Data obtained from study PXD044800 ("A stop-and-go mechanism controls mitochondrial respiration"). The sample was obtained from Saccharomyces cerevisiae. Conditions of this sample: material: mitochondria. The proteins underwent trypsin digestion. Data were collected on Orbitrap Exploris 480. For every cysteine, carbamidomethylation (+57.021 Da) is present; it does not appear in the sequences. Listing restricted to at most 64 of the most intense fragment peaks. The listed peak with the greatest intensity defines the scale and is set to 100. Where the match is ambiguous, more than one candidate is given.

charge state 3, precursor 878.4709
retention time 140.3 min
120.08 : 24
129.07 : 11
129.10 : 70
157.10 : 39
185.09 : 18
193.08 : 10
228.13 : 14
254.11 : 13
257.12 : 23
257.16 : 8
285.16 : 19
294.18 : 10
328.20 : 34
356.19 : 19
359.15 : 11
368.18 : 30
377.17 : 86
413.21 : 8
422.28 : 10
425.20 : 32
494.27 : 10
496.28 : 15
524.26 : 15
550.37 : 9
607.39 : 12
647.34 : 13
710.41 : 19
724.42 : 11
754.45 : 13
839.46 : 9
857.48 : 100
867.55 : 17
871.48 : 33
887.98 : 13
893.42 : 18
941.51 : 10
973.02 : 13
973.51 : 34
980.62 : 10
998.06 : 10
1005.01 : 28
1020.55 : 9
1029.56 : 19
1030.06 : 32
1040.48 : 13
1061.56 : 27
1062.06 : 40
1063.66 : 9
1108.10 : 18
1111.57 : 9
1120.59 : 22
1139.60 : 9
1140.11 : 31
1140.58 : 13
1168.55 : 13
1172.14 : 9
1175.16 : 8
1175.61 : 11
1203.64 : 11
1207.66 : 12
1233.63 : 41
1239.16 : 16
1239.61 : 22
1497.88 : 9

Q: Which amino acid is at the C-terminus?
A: It is lysine (K).

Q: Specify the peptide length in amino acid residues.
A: Length: 24 residues.

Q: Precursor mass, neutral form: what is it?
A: It comes to 2632.391 Da, via (m/z − 1.00728) × 3.

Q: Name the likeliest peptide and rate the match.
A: GVAGAGVISM[Oxidation]YDQLQM[Oxidation]ILFGKKFK
Est. probability: 0.90

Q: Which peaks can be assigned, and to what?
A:
ion	m/z
imm. F	120.08
a2	129.10
b2	157.10
b3	228.13
int. AGAG	257.12
b4	285.16
y2	294.18
a5	328.20
b5	356.19
b6	413.21
y3	422.28
b7-H2O	494.27
y4	550.37
y5	607.39
y6	754.45
y7	867.55
y14 2+	887.98
y16-CH4SO 2+	973.02
y8	980.62
y16 2+	1005.01
y17-CH4SO 2+	1029.56
y17-CH4SO 2+ isotope	1030.06
y17 2+	1061.56
y17 2+ isotope	1062.06
y9-CH4SO	1063.66
y19 2+	1139.60
y21 2+	1203.64
y22 2+	1239.16

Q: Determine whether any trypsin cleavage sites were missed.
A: Yes, 2; the enzyme did not cut after K21 and K22.

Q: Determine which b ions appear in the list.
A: b2, b3, b4, b5 and b6.

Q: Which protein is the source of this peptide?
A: ADP,ATP carrier protein 2 (PET9, P18239), residues 295 to 318.

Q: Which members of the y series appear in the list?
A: y2, y3, y4, y5, y6, y7, y8, y14, y16, y17, y19, y21 and y22.